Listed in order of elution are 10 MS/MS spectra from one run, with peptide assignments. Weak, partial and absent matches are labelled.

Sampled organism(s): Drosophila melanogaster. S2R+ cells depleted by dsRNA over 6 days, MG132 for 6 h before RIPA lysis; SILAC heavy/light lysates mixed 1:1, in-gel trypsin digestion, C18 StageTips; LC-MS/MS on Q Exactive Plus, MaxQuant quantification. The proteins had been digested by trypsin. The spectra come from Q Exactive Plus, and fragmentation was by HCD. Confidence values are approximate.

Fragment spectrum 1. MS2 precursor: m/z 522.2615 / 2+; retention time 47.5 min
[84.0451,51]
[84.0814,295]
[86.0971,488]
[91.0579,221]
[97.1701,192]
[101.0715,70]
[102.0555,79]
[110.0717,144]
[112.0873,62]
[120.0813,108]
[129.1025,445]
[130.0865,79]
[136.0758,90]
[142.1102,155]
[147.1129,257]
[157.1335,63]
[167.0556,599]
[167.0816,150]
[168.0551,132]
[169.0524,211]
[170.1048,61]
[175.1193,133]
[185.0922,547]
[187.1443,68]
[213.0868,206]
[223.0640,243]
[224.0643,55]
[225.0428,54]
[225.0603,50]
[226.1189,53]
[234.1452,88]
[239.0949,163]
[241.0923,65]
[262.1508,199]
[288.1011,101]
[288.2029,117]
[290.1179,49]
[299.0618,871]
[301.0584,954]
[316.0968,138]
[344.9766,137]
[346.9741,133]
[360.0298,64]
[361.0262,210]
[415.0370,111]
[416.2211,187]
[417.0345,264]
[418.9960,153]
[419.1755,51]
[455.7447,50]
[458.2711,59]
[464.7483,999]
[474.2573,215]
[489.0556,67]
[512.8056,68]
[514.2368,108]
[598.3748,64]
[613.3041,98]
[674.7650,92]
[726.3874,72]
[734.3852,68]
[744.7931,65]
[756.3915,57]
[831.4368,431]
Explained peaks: y1 +K = 147.1129, y2 +S = 234.1452, y6 = 734.3852, y7 +P = 831.4368, y7(2+) = 416.2211, y8(2+) +P = 464.7483, b2 +DP = 213.0868, y1-H2O = 129.1025, y1-NH3 = 130.0865, y8-H2O(2+) = 455.7447, a2 = 185.0922, imm. K-NH3 = 84.0814, imm. L/I = 86.0971, imm. H = 110.0717, imm. Y = 136.0758
Proposed peptide: DPPSHYLSK
Certainty: 0.75

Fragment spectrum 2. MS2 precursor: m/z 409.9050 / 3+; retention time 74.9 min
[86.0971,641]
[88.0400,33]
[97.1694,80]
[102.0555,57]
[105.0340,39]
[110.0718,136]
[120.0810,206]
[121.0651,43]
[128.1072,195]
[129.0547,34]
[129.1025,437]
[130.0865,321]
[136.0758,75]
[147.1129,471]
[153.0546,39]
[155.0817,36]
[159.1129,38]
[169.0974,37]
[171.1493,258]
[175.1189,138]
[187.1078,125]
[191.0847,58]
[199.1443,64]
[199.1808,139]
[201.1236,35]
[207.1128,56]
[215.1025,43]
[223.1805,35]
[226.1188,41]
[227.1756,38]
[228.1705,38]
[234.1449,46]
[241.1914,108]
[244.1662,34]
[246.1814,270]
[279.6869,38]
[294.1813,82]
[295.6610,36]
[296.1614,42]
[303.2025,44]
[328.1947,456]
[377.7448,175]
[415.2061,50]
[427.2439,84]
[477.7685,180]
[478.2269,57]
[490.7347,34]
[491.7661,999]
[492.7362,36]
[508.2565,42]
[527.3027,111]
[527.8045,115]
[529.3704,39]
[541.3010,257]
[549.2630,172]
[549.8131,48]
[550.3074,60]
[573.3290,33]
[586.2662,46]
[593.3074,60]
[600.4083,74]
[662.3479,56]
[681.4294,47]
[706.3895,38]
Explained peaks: no assignments
Proposed peptide: none found

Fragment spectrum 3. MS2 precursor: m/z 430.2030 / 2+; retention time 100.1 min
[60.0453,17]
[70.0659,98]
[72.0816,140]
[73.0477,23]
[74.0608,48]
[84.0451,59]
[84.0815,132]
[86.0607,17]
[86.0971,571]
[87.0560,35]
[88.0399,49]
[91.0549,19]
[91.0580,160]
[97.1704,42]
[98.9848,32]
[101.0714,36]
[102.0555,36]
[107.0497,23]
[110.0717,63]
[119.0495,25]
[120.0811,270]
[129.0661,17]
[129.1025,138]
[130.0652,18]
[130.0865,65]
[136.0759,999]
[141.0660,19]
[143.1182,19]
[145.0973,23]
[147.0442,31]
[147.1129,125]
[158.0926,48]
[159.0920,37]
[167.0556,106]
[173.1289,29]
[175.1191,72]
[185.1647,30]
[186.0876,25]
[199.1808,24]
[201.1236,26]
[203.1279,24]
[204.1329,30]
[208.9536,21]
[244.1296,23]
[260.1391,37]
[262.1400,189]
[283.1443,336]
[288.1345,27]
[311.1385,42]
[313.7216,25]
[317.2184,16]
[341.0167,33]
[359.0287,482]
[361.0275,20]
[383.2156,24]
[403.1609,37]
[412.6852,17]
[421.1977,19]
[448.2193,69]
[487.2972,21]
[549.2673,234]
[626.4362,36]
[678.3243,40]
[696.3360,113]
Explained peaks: no assignments
Proposed peptide: no reliable match

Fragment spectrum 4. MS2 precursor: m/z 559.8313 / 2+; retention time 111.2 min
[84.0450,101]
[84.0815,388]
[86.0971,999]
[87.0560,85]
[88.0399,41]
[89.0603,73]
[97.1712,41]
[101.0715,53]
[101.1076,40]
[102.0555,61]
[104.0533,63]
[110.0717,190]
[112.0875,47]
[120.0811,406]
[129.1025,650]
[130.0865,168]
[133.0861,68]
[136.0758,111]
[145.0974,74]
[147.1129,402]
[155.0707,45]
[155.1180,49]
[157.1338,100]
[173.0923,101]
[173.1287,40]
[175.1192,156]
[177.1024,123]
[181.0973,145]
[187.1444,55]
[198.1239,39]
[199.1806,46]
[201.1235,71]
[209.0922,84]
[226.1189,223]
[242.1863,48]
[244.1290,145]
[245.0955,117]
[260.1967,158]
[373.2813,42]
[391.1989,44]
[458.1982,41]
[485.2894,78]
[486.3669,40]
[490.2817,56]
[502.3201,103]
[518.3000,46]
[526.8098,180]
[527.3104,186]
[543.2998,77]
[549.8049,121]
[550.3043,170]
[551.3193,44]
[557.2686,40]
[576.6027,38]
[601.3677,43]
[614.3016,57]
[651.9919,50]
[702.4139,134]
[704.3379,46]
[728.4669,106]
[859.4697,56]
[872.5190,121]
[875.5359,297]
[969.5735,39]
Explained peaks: y1 +K = 147.1129, y2 +L = 260.1967, y3 +L = 373.2813, y4 +L = 486.3669, y6 +NQ = 728.4669, y7 +F = 875.5359, y8(2+) +K = 502.3201, b2 +DK = 244.1290, b3 +F = 391.1989, b7 = 859.4697, y1-H2O = 129.1025, y1-NH3 = 130.0865, y2-H2O = 242.1863, b2-H2O = 226.1189, a1 = 88.0399, precursor-NH3(2+) = 551.3193, imm. Q-NH3 = 84.0450, imm. K-NH3 = 84.0815, imm. L/I = 86.0971, imm. N = 87.0560, imm. Q = 101.0715, imm. K = 101.1076, imm. F = 120.0811
Proposed peptide: DKFNQLLLK
Certainty: 0.98
Modifications: none
Monoisotopic mass: 1117.6495 Da
From protein: Rho-associated protein kinase (Rok, Q9U779)
Location: 1062-1070
Order not shown by the fragments: N4-Q5

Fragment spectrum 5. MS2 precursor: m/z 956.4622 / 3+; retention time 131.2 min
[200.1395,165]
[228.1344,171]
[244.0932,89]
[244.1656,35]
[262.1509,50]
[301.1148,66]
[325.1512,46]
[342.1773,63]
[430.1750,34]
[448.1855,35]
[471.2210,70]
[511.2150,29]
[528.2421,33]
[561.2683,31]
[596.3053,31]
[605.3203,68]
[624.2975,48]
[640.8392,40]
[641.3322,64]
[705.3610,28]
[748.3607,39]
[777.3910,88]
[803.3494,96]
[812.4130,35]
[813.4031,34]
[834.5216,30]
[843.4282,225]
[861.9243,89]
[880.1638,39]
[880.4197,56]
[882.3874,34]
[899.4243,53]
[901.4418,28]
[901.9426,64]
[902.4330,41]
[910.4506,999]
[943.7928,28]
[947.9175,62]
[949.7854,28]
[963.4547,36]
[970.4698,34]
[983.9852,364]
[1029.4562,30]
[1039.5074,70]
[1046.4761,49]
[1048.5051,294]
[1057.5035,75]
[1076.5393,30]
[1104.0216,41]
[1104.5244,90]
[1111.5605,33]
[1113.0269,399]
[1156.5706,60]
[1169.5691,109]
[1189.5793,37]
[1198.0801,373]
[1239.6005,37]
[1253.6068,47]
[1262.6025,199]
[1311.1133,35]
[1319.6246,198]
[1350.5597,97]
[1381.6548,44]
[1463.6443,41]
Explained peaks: no assignments
Proposed peptide: unidentified

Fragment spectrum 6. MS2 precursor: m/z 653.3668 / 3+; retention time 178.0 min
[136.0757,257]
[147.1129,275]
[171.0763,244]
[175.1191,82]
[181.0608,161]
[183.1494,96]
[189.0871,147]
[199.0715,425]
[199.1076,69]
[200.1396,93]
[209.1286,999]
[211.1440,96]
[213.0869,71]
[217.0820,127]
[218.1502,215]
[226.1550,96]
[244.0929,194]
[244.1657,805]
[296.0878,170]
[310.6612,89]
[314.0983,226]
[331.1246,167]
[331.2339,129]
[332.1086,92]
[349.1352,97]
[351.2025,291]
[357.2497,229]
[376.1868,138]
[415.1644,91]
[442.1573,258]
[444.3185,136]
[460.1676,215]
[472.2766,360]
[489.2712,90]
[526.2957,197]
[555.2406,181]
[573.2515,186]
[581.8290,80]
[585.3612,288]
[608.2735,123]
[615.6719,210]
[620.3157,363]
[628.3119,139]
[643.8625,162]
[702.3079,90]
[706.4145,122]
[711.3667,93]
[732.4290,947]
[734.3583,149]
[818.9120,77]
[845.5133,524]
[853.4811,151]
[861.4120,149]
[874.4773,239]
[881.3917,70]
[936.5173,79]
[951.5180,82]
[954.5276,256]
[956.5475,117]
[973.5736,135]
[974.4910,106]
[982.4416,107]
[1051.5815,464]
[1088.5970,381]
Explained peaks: y1 +K = 147.1129, y2 +P = 244.1657, y9 = 951.5180, y16(2+) = 874.4773, y17(3+) +P = 615.6719, b2 +LP = 211.1440, y2-H2O = 226.1550, a2 = 183.1494, imm. Y = 136.0757
Proposed peptide: LPPDTEIIKYTSSIVGPK
Certainty: 0.45

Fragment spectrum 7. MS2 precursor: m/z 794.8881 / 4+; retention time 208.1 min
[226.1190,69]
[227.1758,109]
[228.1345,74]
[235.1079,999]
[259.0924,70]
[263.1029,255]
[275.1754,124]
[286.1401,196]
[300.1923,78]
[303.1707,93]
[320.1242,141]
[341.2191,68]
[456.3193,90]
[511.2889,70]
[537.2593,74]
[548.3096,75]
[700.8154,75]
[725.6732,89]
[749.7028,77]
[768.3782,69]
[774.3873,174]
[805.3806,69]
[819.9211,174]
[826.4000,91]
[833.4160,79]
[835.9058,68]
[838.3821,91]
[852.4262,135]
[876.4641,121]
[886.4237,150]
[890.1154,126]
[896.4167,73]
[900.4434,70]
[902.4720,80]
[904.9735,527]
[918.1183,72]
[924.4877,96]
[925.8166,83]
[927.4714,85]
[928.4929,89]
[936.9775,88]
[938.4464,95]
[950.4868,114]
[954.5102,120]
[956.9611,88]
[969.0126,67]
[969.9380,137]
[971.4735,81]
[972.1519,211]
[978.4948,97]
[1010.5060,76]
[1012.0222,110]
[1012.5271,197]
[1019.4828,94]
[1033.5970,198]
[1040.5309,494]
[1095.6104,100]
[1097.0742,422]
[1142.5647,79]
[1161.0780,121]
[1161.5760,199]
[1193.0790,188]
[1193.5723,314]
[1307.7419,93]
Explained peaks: no assignments
Proposed peptide: no reliable match

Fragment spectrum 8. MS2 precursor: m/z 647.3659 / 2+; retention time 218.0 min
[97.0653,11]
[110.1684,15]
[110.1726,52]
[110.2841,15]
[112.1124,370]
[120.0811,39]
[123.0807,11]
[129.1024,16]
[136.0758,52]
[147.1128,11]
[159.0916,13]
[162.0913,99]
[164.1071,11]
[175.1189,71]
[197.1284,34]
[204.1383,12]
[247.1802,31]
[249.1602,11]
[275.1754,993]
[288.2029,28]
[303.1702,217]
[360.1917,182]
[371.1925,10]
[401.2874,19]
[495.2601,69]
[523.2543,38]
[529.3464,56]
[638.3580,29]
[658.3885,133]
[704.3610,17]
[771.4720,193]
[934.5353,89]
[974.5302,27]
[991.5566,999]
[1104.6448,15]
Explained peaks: no assignments
Proposed peptide: no reliable match

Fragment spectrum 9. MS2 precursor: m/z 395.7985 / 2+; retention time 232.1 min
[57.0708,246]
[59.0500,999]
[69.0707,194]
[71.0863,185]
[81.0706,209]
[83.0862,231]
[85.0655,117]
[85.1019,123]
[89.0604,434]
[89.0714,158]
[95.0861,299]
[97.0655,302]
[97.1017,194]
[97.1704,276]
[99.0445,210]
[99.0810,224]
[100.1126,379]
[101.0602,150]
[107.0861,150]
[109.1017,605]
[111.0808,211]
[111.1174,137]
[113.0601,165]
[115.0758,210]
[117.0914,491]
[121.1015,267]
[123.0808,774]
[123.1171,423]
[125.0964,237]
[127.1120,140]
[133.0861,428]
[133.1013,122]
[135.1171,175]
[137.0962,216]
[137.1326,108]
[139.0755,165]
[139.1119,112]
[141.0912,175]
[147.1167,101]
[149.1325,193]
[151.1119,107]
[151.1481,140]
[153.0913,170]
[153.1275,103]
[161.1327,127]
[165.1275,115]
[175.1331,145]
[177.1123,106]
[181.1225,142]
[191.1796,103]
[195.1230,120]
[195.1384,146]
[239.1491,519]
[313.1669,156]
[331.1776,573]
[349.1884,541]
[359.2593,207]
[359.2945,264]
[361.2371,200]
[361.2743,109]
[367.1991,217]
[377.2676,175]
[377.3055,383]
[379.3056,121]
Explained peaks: no assignments
Proposed peptide: no confident match

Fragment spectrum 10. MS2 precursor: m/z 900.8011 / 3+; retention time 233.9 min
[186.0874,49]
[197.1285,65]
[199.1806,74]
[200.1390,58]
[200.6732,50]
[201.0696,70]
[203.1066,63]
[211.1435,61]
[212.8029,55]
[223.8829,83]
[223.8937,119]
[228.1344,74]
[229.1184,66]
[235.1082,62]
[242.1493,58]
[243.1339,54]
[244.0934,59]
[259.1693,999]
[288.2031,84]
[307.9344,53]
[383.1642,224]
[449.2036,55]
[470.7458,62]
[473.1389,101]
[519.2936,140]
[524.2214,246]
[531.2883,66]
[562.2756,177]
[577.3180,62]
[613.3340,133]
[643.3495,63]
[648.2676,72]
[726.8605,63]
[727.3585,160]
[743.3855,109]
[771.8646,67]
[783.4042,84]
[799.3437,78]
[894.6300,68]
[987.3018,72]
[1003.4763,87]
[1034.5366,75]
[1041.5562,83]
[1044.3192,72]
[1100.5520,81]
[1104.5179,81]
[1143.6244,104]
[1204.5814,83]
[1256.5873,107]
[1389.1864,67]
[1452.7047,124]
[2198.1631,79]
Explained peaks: no assignments
Proposed peptide: none found